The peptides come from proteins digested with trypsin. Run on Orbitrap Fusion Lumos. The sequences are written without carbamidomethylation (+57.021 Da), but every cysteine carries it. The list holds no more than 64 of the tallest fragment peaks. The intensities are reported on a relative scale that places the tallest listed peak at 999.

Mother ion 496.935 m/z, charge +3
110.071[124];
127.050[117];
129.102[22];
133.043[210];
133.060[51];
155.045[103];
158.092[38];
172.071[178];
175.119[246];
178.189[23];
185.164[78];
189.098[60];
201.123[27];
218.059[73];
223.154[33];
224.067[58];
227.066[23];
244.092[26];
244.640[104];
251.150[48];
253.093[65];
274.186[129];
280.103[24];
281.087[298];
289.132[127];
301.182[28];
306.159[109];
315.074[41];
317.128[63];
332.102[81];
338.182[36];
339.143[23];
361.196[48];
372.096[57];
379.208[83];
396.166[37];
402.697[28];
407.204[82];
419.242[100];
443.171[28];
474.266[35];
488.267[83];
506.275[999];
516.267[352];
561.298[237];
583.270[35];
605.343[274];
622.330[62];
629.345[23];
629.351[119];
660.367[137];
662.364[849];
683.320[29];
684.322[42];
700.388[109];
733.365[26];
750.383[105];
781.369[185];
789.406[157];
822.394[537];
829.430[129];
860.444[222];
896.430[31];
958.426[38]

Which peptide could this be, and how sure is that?
- HLQHLAEVSAEVR | 99%

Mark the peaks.
imm H 110.071
y1-NH3 158.092
y1 175.119
a2 223.154
b2 251.150
y2 274.186
b3-H2O 361.196
b3 379.208
y4 474.266
b4 516.267
y5 561.298
b5 629.351
y6 660.367
b6 700.388
y7 789.406
b7 829.430
y8 860.444

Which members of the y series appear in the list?
y1, y2, y4, y5, y6, y7 and y8.

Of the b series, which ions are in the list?
b2, b3, b4, b5, b6 and b7.

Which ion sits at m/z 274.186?
m/z 274.186 = y2; the last 2 residues (VR), charge 1+.